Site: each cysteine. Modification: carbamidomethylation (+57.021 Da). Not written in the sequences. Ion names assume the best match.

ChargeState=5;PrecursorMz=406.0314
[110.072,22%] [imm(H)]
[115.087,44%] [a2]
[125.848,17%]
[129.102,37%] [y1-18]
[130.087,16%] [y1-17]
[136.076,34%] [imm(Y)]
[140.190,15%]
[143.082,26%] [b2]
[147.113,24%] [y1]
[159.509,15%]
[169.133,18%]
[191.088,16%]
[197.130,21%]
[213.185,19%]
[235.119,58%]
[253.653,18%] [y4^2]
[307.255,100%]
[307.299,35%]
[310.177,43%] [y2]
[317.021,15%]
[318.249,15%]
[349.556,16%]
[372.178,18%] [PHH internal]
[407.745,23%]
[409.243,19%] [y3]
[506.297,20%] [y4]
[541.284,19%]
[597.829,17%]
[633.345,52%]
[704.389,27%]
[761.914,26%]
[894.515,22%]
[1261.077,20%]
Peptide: AAPHHPELVRDIALPVYK
Est. probability: 0.90
Other contenders: none found
Chemical formula: C94H148N26O24
Precursor mass error: +2.3 ppm
Backbone bonds with an ion: 5 of 17
Residues the ladder does not order: P3-L14

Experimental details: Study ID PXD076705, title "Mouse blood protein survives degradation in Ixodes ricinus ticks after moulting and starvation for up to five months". Taxon: Ixodes ricinus. The proteins had been digested by trypsin. Acquired on Q Exactive HF with HCD.